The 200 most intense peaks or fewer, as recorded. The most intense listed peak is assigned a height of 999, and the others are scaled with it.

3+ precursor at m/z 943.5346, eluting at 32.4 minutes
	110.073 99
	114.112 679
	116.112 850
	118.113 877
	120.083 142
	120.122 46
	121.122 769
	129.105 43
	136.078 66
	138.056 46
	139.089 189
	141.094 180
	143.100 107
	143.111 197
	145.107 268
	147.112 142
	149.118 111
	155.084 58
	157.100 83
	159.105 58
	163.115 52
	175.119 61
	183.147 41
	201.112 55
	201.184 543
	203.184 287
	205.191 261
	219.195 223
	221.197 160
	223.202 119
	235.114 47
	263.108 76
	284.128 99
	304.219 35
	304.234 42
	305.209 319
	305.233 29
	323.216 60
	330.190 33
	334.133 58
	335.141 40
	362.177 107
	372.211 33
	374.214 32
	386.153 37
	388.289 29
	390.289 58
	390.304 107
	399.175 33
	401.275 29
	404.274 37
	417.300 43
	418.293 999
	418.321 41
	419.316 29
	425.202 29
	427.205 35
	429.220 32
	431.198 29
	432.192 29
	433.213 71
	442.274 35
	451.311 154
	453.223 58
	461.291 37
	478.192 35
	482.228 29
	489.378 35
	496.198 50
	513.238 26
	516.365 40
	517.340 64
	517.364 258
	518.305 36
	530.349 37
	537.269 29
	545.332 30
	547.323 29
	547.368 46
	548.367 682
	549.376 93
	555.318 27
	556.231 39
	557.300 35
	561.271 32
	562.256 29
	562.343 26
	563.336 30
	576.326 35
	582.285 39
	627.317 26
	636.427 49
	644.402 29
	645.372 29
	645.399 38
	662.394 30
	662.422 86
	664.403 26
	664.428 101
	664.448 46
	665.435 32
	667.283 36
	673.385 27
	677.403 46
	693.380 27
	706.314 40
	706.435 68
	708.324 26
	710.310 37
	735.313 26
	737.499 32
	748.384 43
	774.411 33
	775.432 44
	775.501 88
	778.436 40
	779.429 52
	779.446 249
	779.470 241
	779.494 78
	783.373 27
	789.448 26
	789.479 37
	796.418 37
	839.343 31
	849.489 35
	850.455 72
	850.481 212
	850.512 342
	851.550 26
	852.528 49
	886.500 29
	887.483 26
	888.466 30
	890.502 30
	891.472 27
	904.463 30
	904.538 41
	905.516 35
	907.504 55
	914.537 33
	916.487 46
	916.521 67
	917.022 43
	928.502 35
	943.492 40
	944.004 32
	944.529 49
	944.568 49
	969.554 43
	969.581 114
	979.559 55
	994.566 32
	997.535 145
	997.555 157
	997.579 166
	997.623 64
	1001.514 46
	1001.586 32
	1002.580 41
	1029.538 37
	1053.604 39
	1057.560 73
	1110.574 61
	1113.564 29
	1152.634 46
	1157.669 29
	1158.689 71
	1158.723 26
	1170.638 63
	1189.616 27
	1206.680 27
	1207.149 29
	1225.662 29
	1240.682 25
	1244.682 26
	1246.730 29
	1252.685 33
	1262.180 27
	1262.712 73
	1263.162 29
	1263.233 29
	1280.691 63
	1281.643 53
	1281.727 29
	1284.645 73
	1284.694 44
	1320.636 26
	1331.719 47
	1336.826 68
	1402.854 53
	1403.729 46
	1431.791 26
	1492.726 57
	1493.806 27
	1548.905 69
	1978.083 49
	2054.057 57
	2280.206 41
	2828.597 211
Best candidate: (itraq8)-IVFDAFPGEPDK(itraq8)ELNPK(itraq8) - very high
Mass error: -2.4 ppm | Explained intensity: 43% | From protein: tRNA-binding domain-containing protein (AIMP1, A0ABI7ZJ97) | Position in protein: 257-273 | Protein's organism: Felis catus | Neutral mass: 2827.582 Da | Order not shown by the fragments: P7-E9, P10-D11
Peak labels: y1 (451.311), y2 (548.367), y3 (662.422), y4 (775.501), y5 (904.538), y6 (1336.826), y8 (1548.905), y11(2+) (916.521), b1 (418.293), b2 (517.364), b3 (664.428), b4 (779.470), b5 (850.512), b6 (997.555), b9 (1280.691), y3-H2O (644.402), y11-H2O(2+) (907.504), b6-H2O (979.559), a1 (390.304), a2 (489.378), a3 (636.427), a9 (1252.685), prec (2828.597), internal K(itraq8)ELN (789.479), internal PGEPDK(itraq8) (928.502), cleaved tag (305.209), reporter ion (114.112), reporter ion (116.112), reporter ion (118.113), reporter ion (120.122), reporter ion (121.122), b3 13C (665.435), y11(2+) 13C (917.022)

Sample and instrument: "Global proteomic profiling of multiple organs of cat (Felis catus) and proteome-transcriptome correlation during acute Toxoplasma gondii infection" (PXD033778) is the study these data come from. Biological source: Felis catus. Enzyme: trypsin. The experiment used TripleTOF 5600 as its mass spectrometer.